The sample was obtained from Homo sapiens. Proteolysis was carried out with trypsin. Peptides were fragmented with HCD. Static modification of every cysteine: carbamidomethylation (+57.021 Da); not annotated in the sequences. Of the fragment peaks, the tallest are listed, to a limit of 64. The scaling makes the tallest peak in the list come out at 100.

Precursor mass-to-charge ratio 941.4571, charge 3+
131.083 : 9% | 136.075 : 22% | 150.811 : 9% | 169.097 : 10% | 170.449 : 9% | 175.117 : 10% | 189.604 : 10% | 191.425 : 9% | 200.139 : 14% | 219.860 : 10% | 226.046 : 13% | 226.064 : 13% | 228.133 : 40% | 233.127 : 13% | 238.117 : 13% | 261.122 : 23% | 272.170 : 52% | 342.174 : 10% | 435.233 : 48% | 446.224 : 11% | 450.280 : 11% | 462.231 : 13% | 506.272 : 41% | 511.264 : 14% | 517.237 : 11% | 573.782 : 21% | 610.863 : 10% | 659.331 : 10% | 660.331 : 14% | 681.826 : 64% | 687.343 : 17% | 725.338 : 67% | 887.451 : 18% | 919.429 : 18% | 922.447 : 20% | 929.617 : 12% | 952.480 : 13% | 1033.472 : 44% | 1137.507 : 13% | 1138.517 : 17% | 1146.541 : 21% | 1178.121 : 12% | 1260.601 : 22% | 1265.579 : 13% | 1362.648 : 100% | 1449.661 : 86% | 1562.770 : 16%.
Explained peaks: 136.075 imm(Y), 169.097 internal-PA, 175.117 y1, 200.139 internal-KA, 228.133 internal-NI, 233.127 a2, 261.122 b2, 272.170 y2, 342.174 internal-NIN, 435.233 y3, 506.272 y4, 511.264 y8^2, 660.331 b6, 681.826 y11^2, 725.338 y12^2, 919.429 b8, 922.447 y7, 952.480 y16^2, 1033.472 b9, 1146.541 b10, 1260.601 b11, 1265.579 y10, 1362.648 y11, 1449.661 y12, 1562.770 y13
Assignment: YPASLQCVNINISPDEVCQKAYPR
Reliability: 0.80
Close rivals: PYASLQCVNINISPDEVCQKAYPR, probability 0.20
These differ by one swap of neighbours.
Observed mass: 2821.349 Da